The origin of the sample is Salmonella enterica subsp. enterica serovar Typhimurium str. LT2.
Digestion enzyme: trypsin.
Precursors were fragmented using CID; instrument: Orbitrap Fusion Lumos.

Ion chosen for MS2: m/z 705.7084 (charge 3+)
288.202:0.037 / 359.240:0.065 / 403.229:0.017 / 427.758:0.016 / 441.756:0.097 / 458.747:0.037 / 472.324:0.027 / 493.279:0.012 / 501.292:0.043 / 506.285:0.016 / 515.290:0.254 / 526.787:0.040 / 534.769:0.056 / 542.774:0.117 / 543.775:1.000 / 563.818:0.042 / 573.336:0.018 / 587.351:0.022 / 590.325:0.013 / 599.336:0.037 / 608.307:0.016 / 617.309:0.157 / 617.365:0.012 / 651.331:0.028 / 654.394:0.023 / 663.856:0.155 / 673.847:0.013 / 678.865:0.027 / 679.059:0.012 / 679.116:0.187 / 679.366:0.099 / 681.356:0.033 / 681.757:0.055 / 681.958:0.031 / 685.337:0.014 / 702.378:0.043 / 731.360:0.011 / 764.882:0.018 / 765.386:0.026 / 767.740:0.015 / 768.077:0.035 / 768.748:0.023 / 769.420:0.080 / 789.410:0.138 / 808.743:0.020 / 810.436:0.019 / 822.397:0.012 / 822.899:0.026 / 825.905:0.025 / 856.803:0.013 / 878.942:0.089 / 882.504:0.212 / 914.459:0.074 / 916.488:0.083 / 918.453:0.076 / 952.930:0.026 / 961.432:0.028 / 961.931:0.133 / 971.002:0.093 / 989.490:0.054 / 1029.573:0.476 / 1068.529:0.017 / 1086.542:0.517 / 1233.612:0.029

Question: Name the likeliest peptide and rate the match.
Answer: VRGEVIDIFPAESDDIALR (0.99)

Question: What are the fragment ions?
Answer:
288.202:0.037 [y2] / 359.240:0.065 [y3] / 403.229:0.017 [?] / 427.758:0.016 [?] / 441.756:0.097 [b8^2] / 458.747:0.037 [?] / 472.324:0.027 [y4] / 493.279:0.012 [?] / 501.292:0.043 [?] / 506.285:0.016 [b9-18^2] / 515.290:0.254 [b9^2] / 526.787:0.040 [?] / 534.769:0.056 [y10-18^2] / 542.774:0.117 [?] / 543.775:1.000 [y10^2] / 563.818:0.042 [b10^2] / 573.336:0.018 [?] / 587.351:0.022 [y5] / 590.325:0.013 [b11-18^2] / 599.336:0.037 [b11^2] / 608.307:0.016 [y11-18^2] / 617.309:0.157 [y11^2] / 617.365:0.012 [?] / 651.331:0.028 [?] / 654.394:0.023 [b6] / 663.856:0.155 [b12^2] / 673.847:0.013 [y12^2] / 678.865:0.027 [?] / 679.059:0.012 [?] / 679.116:0.187 [?] / 679.366:0.099 [?] / 681.356:0.033 [?] / 681.757:0.055 [?] / 681.958:0.031 [?] / 685.337:0.014 [?] / 702.378:0.043 [y6] / 731.360:0.011 [y13^2] / 764.882:0.018 [b14^2] / 765.386:0.026 [b14^2 iso1] / 767.740:0.015 [?] / 768.077:0.035 [?] / 768.748:0.023 [?] / 769.420:0.080 [b7] / 789.410:0.138 [y7] / 808.743:0.020 [?] / 810.436:0.019 [?] / 822.397:0.012 [b15^2] / 822.899:0.026 [?] / 825.905:0.025 [?] / 856.803:0.013 [?] / 878.942:0.089 [b16^2] / 882.504:0.212 [b8] / 914.459:0.074 [b17^2] / 916.488:0.083 [?] / 918.453:0.076 [y8] / 952.930:0.026 [?] / 961.432:0.028 [?] / 961.931:0.133 [?] / 971.002:0.093 [b18^2] / 989.490:0.054 [y9] / 1029.573:0.476 [b9] / 1068.529:0.017 [y10-18] / 1086.542:0.517 [y10] / 1233.612:0.029 [y11]

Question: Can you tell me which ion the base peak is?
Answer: The signal at m/z 543.775 corresponds to y10^2, namely the last 10 residues (PAESDDIALR), charge 2+.

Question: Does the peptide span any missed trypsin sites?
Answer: Uncut after R2; total 1.

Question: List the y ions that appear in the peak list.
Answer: y2, y3, y4, y5, y6, y7, y8, y9, y10, y11, y12 and y13.